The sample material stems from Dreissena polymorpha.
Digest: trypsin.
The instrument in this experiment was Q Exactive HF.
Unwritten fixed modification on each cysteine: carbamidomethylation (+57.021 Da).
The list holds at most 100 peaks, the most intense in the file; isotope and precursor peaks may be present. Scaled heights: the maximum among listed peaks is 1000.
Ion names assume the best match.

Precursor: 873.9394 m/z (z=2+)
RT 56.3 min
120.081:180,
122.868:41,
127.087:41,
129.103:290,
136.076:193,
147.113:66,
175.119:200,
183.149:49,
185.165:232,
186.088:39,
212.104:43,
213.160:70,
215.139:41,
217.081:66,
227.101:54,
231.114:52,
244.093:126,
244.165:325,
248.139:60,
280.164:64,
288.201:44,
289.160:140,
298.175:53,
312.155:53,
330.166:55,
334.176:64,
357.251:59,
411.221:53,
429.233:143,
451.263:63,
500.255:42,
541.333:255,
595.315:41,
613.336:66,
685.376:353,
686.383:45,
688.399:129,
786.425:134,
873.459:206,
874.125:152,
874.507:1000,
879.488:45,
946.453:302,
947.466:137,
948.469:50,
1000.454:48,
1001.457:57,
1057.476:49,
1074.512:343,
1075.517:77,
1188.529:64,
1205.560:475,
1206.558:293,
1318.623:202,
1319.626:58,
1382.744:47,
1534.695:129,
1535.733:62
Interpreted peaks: 136.076 is imm Y, 175.119 is y_1+, 185.165 is a_2+, 213.160 is b_2+, 215.139 is int TL, 217.081 is int DT, 288.201 is y_2+, 312.155 is int DTL-H2O, 330.166 is int DTL, 411.221 is b_4-H2O+, 429.233 is b_4+, 451.263 is y_3+, 685.376 is y_5+, 686.383 is y_5+ isotope, 786.425 is y_6+, 946.453 is y_7+, 1057.476 is y_8-NH3+, 1074.512 is y_8+, 1075.517 is y_8+ isotope, 1188.529 is y_9-NH3+, 1205.560 is y_9+, 1206.558 is y_9+ isotope, 1318.623 is y_10+, 1319.626 is y_10+ isotope, 1534.695 is y_12+
Interpretation: LVDTLMQCTPHYIR
How sure: 99%
Mods: only the fixed ones; Elemental formula: C76H123N21O22S2; Precursor error: +2.8 ppm; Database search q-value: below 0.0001; Source protein: Uncharacterized protein (DPMN_114026, A0A9D4KJ51); Taxon: Dreissena polymorpha; Order not shown by the fragments: L1-V2, D3-T4, P10-H11